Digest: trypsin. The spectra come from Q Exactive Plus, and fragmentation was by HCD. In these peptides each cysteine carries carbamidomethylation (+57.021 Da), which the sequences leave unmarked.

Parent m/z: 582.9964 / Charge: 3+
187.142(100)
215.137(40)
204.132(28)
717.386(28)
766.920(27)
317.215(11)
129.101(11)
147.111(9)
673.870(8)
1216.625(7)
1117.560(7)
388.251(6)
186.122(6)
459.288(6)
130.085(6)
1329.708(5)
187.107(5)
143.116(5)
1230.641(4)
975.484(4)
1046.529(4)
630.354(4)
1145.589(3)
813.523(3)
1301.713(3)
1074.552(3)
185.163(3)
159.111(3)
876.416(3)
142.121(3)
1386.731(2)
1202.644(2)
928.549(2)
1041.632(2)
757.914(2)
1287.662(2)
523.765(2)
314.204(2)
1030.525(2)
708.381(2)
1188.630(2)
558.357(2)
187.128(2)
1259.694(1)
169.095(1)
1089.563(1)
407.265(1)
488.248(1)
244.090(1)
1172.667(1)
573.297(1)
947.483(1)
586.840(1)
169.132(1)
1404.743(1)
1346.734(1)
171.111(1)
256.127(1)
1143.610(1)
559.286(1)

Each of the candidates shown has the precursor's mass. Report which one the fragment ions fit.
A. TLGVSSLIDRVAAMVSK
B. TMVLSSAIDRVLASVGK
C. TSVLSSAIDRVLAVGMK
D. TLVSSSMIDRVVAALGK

TLVSSSMIDRVVAALGK, listed as D.

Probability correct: 99%
Fragment matches: 147.111 = y1; 204.132 = y2; 317.215 = y3; 159.111 = y3++; 388.251 = y4; 459.288 = y5; 558.357 = y6; 813.523 = y8; 407.265 = y8++; 928.549 = y9; 1041.632 = y10; 1172.667 = y11; 586.840 = y11++; 1259.694 = y12; 630.354 = y12++; 1346.734 = y13; 673.870 = y13++; 717.386 = y14++; 766.920 = y15++; 215.137 = b2; 314.204 = b3; 129.101 = y1-H2O; 130.085 = y1-NH3; 186.122 = y2-H2O; 187.107 = y2-NH3; 1329.708 = y13-NH3; 708.381 = y14-H2O++; 757.914 = y15-H2O++; 187.142 = a2; 143.116 = int. VA-CO; 171.111 = int. VA